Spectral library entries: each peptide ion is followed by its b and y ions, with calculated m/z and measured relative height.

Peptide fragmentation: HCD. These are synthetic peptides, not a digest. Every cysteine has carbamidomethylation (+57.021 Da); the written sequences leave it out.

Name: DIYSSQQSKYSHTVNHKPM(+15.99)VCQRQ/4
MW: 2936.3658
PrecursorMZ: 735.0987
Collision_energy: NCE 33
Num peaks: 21
147.076 85 y1
229.118 81 b2
392.182 19 b3
467.715 64 y7(2+)
479.214 9 b4
531.763 17 y8(2+)
591.267 9 y4
657.314 12 y10(2+)
690.335 15 y5
706.011 12 y17(3+)
706.848 19 y11(2+)
748.697 10 y18(3+)
757.372 21 y12(2+)
791.383 8 y19(3+)
820.394 41 y20(3+)
825.901 12 y13(2+)
849.404 69 y21(3+)
869.417 15 y14(2+)
903.759 65 y22(3+)
934.423 100 y7
950.949 13 y15(2+)

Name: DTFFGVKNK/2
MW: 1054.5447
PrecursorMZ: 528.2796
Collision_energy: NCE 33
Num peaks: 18
147.113 9 y1
217.082 40 b2
261.156 32 y2
273.174 1 y5(2+)
346.708 16 y6(2+)
364.150 13 b3
389.251 32 y3
420.242 34 y7(2+)
470.766 11 y8(2+)
488.319 11 y4
511.219 1 b4
545.341 99 y5
568.240 4 b5
667.309 2 b6
692.409 100 y6
839.477 42 y7
909.446 2 b8
940.525 1 y8

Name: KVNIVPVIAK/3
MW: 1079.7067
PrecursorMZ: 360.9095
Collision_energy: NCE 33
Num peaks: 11
147.113 44 y1
218.150 56 y2
228.171 5 b2
264.181 16 y5(2+)
331.234 58 y3
342.214 39 b3
430.302 20 y4
455.298 100 b4
527.355 90 y5
554.366 8 b5
651.419 1 b6

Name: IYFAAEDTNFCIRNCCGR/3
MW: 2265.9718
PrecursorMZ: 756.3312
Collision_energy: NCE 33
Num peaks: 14
175.119 11 y1
277.155 29 b2
424.223 7 b3
552.202 3 y4
621.768 5 y9(2+)
666.245 7 y5
678.790 7 y10(2+)
729.313 57 y11(2+)
786.827 31 y12(2+)
851.348 30 y13(2+)
886.867 61 y14(2+)
922.385 68 y15(2+)
995.919 100 y16(2+)
1077.451 16 y17(2+)

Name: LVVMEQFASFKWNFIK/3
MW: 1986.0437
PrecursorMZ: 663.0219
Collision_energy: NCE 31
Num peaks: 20
147.113 75 y1
204.136 9 y3(2+)
213.160 100 b2
260.197 44 y2
261.158 12 y4(2+)
312.228 13 b3
407.265 10 y3
521.308 10 y4
644.348 10 y10(2+)
700.370 11 b6
707.388 31 y5
708.377 29 y11(2+)
772.898 27 y12(2+)
835.482 18 y6
838.419 35 y13(2+)
887.953 41 y14(2+)
982.551 11 y7
1069.583 36 y8
1140.620 38 y9
1287.688 23 y10

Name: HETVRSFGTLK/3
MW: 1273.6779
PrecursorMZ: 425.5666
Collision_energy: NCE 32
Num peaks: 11
147.113 100 y1
260.197 11 y2
267.109 38 b2
429.217 7 b7(2+)
457.728 34 b8(2+)
504.795 20 y9(2+)
508.251 70 b9(2+)
564.793 17 b10(2+)
569.317 44 y10(2+)
914.448 9 b8
1015.496 10 b9

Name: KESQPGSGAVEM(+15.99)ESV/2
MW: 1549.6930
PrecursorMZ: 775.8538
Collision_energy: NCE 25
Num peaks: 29
118.086 8 y1
205.118 29 y2
258.145 8 b2
334.161 11 y3
345.177 7 b3
421.704 1 b9(2+)
471.238 1 b10(2+)
473.235 83 b4
481.196 22 y4
535.759 10 b11(2+)
570.288 4 b5
609.277 24 b12(2+)
610.239 16 y5
627.310 9 b6
673.798 31 b13(2+)
709.307 12 y6
714.342 23 b7
717.314 27 b14(2+)
771.363 8 b8
780.344 2 y7
837.366 7 y8
842.400 29 b9
941.469 75 b10
981.419 4 y10
1070.511 51 b11
1078.472 100 y11
1206.531 2 y12
1217.547 23 b12
1346.589 16 b13